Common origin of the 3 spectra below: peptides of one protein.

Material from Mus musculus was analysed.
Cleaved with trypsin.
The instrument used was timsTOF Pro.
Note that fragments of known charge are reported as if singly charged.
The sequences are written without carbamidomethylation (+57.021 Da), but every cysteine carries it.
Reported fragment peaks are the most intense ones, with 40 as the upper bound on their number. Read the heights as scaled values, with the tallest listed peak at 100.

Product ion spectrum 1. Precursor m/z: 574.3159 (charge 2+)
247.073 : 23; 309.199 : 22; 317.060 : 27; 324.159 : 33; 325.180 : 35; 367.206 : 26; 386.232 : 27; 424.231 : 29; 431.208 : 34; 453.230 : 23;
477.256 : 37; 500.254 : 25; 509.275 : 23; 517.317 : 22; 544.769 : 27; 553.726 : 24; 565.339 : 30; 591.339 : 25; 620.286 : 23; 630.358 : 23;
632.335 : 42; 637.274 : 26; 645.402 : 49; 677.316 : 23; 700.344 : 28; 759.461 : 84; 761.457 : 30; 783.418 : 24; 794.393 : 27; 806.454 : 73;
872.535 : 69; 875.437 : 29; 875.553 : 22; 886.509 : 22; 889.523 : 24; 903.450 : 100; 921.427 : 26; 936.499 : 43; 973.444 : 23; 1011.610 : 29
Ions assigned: 645.402 y5; 759.461 y6 +N; 872.535 y7 +L; 903.450 b7; 500.254 b8-NH3^2
Call: M(ox)QLNRPFLI
Reliability: 98%

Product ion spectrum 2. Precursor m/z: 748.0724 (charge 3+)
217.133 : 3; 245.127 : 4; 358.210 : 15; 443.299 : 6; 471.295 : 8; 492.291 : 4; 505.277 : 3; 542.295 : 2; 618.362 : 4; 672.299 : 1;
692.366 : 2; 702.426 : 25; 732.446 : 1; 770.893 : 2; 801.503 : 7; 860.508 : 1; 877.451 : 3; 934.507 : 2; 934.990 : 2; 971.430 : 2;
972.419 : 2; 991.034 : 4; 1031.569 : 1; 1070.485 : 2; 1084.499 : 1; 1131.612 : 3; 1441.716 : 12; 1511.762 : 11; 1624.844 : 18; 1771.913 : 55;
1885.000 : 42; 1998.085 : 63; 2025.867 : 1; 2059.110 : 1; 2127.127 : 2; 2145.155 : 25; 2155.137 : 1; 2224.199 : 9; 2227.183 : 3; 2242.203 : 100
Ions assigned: 492.291 y4; 702.426 y6 +PL; 801.503 y7 +V; 1131.612 y10 +TND; 692.366 y12^2 +DH; 1511.762 y13 +Q; 1624.844 y14 +I; 1771.913 y15 +F; 1885.000 y16 +I; 1998.085 y17 +L; 2145.155 y18 +F; 245.127 b2 +PF; 358.210 b3 +L; 471.295 b4 +I; 618.362 b5 +F; 1441.716 b12; 770.893 b13^2 +V; 877.451 y15-H2O^2; 934.507 y16-NH3^2; 991.034 y17-NH3^2; 2127.127 y18-H2O; 217.133 a2; 443.299 a4; 2242.203 parent
Call: PFLIFIQDHTNDVPLFLGR
Reliability: 99%

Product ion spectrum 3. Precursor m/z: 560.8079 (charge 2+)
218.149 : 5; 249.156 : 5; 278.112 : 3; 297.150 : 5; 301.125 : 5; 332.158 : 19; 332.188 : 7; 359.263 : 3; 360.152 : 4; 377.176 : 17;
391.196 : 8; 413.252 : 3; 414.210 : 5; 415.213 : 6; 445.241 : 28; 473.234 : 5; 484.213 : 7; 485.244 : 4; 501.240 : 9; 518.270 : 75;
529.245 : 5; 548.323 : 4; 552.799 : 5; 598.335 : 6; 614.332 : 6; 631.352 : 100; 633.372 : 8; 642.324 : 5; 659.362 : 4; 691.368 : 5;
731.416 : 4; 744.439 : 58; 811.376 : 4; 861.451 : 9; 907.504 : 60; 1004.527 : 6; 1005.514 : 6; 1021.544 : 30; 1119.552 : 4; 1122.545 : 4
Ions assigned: 218.149 y2 +AK; 332.188 y3 +N; 518.270 y4 +W; 631.352 y5 +I; 744.439 y6 +I; 907.504 y7 +Y; 1021.544 y8 +N; 377.176 b3 +VNY; 501.240 y4-NH3; 614.332 y5-NH3; 1004.527 y8-NH3; 360.152 b3-NH3; 473.234 b4-NH3; 278.112 internal NY; 301.125 internal WN; 391.196 internal NYI; 413.252 internal IIW; 414.210 internal IWN
Call: VNYIIWNAK
Reliability: 99%

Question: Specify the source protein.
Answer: Alpha-1-antitrypsin 1-6 (Serpina1f, Q9DCQ7).

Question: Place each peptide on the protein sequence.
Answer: VNYIIWNAK (203-211), MQLNRPFLI (382-390), PFLIFIQDHTNDVPLFLGR (387-405).

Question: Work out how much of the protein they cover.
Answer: Coverage = 33/411 residues = 8%.